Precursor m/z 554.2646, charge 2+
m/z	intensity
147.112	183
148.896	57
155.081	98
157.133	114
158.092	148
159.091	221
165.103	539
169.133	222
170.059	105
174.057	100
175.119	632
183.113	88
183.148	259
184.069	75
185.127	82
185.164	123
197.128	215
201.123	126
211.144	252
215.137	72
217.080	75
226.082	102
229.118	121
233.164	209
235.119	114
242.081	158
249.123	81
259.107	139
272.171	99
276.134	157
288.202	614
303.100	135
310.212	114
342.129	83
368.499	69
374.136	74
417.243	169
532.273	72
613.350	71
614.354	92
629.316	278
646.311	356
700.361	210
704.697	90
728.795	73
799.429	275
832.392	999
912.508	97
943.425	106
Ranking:
* FQWNDEIR | 0.99
PTMs: none | Theoretical neutral mass: 1106.5145 Da | Precursor error: +0.1 ppm | Share of listed intensity explained: 40% | Backbone bonds with an ion: 6 of 7 | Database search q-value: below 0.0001 | Protein's organism: Homo sapiens | Measured neutral mass: 1106.515 Da
Interpreted peaks: 158.092 [y1-NH3+], 159.091 [immonium W], 175.119 [y1+], 259.107 [b2-NH3+], 276.134 [b2+], 288.202 [y2+], 417.243 [y3+], 532.273 [y4+], 646.311 [y5+], 832.392 [y6+], 943.425 [y7-NH3+]

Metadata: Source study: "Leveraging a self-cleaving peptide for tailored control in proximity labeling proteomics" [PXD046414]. The material is from Homo sapiens. Sample details: material: cells; extract: streptavidin pull-down of biotinylated proteins. Proteins were subjected to digestion with trypsin. Note that the instrument was Q Exactive HF. Fragment peaks have been charge-reduced to 1+ wherever their charge could be determined.